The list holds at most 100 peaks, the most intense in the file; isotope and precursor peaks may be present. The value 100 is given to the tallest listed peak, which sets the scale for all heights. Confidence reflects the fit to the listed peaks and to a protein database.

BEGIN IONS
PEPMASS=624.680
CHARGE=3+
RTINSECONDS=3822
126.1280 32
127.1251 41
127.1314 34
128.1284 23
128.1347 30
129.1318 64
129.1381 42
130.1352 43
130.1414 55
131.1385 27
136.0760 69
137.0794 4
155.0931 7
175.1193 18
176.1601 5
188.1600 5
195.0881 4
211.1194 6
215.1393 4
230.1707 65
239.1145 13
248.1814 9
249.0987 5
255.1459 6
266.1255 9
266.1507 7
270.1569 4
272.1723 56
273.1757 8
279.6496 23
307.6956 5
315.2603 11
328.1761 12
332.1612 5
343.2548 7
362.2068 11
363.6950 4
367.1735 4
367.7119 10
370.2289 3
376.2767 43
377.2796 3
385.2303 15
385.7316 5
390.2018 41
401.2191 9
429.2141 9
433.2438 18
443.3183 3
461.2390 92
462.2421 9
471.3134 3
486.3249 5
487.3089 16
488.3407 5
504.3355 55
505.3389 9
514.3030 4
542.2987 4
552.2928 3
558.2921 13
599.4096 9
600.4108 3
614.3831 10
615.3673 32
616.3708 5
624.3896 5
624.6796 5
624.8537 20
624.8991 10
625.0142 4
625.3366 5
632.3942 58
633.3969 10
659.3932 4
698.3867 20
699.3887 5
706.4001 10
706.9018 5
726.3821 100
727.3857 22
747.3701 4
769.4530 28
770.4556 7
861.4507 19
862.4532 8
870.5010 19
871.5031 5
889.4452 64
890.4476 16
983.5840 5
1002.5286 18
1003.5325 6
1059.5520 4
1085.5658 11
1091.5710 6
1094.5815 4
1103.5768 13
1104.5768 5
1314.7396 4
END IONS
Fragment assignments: 126.13: tag reporter; 127.13: tag reporter; 127.13: tag reporter; 128.13: tag reporter; 128.13: tag reporter; 129.13: tag reporter; 129.14: tag reporter; 130.14: tag reporter; 130.14: tag reporter; 131.14: tag reporter; 136.08: Y immonium; 137.08: Y immonium isotope; 211.12: int TH-CO; 215.14: int LT; 230.17: whole tag; 239.11: int TH; 266.13: int HQ; 266.15: int APP; 332.16: int PAY; 362.21: a1; 367.17: int THQ; 376.28: y1; 377.28: y1 isotope; 385.23: y4²⁺; 385.73: y4²⁺ isotope; 390.20: b1; 429.21: int PPAY; 433.24: a2; 461.24: b2; 462.24: b2 isotope; 486.32: y2-H2O; 487.31: y2-NH3; 504.34: y2; 505.34: y2 isotope; 542.30: int PPAYL; 558.29: b3; 614.38: y3-H2O; 615.37: y3-NH3; 616.37: y3-NH3 isotope; 624.68: prec³⁺; 625.01: prec³⁺ isotope; 632.39: y3; 633.40: y3 isotope; 698.39: a5; 699.39: a5 isotope; 706.40: y10²⁺; 706.90: y10²⁺ isotope; 726.38: b5; 727.39: b5 isotope; 769.45: y4; 770.46: y4 isotope; 861.45: a6; 862.45: a6 isotope; 870.50: y5; 871.50: y5 isotope; 889.45: b6; 890.45: b6 isotope; 983.58: y6; 1002.53: b7; 1003.53: b7 isotope; 1085.57: b8-H2O; 1103.58: b8; 1104.58: b8 isotope; 1314.74: y9
Ranking:
- [TMT6plex]-C[Carbamidomethyl]APPAYLTHQQK[TMT6plex] (confidence 99%)
Molecular formula: C78[13C]8H136N20[15N]2O22S
Calculated monoisotopic mass: 1871.0129 Da
Intensity explained: 82%
Bonds covered: 10 of 11
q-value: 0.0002
Termini: one end was not made by the enzyme
Order taken from the database: P4-A5

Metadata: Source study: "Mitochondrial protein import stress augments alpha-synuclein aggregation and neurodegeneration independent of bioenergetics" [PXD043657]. The sample was sourced from Mus musculus. Experimental condition: material: spinal cord, Triton X-100 insoluble fraction; extract: 0.5% Triton X-100 insoluble fraction. Digested with trypsin. The instrument in this experiment was Orbitrap Fusion Lumos.